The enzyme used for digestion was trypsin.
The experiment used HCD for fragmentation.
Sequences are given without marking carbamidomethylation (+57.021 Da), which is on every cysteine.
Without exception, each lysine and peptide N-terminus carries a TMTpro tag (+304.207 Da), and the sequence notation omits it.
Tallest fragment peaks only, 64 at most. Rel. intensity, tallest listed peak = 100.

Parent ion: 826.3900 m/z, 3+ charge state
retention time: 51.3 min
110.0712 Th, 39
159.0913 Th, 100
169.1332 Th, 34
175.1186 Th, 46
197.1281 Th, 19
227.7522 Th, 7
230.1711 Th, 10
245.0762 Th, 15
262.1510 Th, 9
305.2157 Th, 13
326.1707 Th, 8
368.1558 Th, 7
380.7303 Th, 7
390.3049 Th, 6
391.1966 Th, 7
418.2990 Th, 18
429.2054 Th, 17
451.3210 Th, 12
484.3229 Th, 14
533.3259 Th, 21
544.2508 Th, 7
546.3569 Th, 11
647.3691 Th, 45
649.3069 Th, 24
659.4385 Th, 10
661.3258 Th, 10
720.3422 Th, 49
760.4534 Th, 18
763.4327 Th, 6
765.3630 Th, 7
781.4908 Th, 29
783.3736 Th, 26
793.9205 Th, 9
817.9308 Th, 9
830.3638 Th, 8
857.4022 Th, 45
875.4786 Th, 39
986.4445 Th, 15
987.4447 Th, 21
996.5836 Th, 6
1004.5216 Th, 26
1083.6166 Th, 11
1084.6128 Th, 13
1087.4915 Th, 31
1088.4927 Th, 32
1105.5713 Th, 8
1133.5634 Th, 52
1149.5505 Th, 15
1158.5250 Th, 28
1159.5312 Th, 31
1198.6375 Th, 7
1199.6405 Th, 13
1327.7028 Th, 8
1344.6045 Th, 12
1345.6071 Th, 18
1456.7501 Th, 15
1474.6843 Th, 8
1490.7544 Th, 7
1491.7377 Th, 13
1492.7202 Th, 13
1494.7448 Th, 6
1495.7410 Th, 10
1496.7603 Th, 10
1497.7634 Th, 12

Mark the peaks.
imm(H) at 110.0712; imm(W) at 159.0913; y1 at 175.1186; int DE at 245.0762; y2 at 262.1510; tag ion at 305.2157; int TEH at 368.1558; a1 at 390.3049; b1 at 418.2990; y7^2+ at 429.2054; b2 at 533.3259; y9^2+ at 544.2508; b3 at 647.3691; y5 at 649.3069; y6 at 720.3422; b4 at 760.4534; y7 at 857.4022; b5 at 875.4786; y8 at 986.4445; b6 at 1004.5216; y9 at 1087.4915; y9 M+1 at 1088.4927; a7 at 1105.5713; b7 at 1133.5634; y10 at 1158.5250; y10 M+1 at 1159.5312; y11 at 1344.6045; y11 M+1 at 1345.6071; b10-17 at 1474.6843; b10 at 1491.7377

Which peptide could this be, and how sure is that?
LDNLDEEWATEHACQVSR
Confidence in the match: probable, 90%

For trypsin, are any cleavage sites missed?
None were missed.

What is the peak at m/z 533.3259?
Assignment for m/z 533.3259: b2, i.e. the first 2 residues (LD), charge 1+.

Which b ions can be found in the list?
b1, b2, b3, b4, b5, b6, b7 and b10.

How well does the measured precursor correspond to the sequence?
With a calculated m/z of 826.3944, the error comes to -5.3 ppm.